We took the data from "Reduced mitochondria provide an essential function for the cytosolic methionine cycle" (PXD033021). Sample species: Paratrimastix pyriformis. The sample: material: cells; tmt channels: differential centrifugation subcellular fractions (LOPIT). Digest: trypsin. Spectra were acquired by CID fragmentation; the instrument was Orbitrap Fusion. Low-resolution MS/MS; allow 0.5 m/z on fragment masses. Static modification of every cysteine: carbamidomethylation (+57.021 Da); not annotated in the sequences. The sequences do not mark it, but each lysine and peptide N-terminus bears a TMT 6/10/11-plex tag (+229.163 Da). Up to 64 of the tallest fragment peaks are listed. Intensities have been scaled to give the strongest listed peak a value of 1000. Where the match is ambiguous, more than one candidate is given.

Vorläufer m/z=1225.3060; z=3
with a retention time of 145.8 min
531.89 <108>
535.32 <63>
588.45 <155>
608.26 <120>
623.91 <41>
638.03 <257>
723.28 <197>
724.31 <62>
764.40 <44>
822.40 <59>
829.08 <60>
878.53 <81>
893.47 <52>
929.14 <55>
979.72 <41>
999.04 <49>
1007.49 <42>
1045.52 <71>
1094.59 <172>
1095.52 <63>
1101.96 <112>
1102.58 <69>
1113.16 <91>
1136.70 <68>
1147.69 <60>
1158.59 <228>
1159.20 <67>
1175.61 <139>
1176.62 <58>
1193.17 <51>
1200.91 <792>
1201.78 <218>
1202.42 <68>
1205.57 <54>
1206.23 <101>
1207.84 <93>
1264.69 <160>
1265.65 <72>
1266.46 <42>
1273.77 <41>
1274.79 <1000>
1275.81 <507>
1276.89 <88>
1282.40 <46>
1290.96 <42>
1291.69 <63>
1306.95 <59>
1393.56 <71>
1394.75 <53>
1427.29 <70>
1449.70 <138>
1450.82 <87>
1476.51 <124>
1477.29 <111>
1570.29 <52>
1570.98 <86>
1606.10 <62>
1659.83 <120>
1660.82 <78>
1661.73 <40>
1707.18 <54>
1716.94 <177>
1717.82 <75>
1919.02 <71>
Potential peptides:
* LAGHPENNLVPGVEVTTGPLGQGISNAVGMAMASR (0.99)
Modifications: only the fixed ones | Formula: C154[13C]4H262N45[15N]O50S2 | Matched intensity: 78% | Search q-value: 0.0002 | Protein's organism: Paratrimastix pyriformis | Precursor neutral mass: 3672.896 Da | Order taken from the database: L1-H4, P5-N8, P11-V13, P19-L20, G21-Q22, G23-I24, G29-M30, M32-A33, S34-R35
Interpreted peaks: 531.89 b8++, 535.32 y5+, 588.45 b9++, 608.26 b4+, 638.03 b10++, 723.28 y7+, 724.31 y7+ isotope, 764.40 b13++, 822.40 y8+, 829.08 b14++, 878.53 b15++, 893.47 y9+, 929.14 b16++, 979.72 b17++, 999.04 b18-H2O++, 1007.49 y10+, 1045.52 b8-NH3+, 1094.59 y11+, 1095.52 y11+ isotope, 1113.16 b20++, 1147.69 a9+, 1158.59 b9-NH3+, 1175.61 b9+, 1176.62 b9+ isotope, 1200.91 y25++, 1264.69 y13+, 1265.65 y13+ isotope, 1274.79 b10+, 1275.81 b10+ isotope, 1290.96 b24++, 1306.95 y27++, 1449.70 y15+, 1450.82 y15+ isotope, 1476.51 b28++, 1570.29 b30++, 1606.10 b31++, 1659.83 y17+, 1660.82 y17+ isotope, 1707.18 b33++, 1716.94 y18+, 1717.82 y18+ isotope, 1919.02 y20+